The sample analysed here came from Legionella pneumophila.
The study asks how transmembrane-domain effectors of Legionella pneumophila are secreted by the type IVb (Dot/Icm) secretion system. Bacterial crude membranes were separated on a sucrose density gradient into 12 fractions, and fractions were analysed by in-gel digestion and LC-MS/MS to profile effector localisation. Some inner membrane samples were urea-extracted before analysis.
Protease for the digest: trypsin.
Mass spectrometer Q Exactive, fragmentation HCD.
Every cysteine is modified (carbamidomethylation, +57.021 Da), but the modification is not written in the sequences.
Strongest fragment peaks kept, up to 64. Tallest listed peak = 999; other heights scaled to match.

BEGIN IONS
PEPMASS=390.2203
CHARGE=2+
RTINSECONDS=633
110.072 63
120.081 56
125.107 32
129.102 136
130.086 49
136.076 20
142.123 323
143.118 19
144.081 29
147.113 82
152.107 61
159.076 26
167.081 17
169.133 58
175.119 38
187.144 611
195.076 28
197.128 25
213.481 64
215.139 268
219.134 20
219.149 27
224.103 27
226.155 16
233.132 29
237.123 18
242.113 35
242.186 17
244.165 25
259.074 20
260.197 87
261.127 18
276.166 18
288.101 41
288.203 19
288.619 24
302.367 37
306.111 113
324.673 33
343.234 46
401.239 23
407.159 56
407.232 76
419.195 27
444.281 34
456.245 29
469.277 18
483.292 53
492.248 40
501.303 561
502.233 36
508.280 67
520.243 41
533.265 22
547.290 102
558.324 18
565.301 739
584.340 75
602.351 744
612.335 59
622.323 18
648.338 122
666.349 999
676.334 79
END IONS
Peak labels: [(147.113, "y1"), (260.197, "y2"), (407.232, "y3"), (508.280, "y4"), (565.301, "y5"), (666.349, "y6"), (215.139, "b2"), (520.243, "b5"), (129.102, "y1-18"), (130.086, "y1-17"), (242.186, "y2-18"), (343.234, "y3-64"), (444.281, "y4-64"), (501.303, "y5-64"), (547.290, "y5-18"), (602.351, "y6-64"), (648.338, "y6-18"), (324.673, "y6-18^2+"), (197.128, "b2-18"), (456.245, "b5-64"), (502.233, "b5-18"), (187.144, "a2"), (244.165, "a3"), (492.248, "a5"), (159.076, "int(TG)"), (233.132, "int(M(ox)L-28)"), (261.127, "int(M(ox)L)"), (288.101, "int(GTM(ox)-18)"), (306.111, "int(GTM(ox))"), (407.159, "int(TGTM(ox))"), (419.195, "int(GTM(ox)L)")]
Sequence: ITGTM(ox)LK
Estimated confidence: 99%
Chemical formula: C33H62N8O11S; Mass error: +0.2 ppm; Share of listed intensity explained: 79%; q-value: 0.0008; Protein's organism: Legionella pneumophila; Observed mass: 778.426 Da; Residues whose order the peaks leave open: none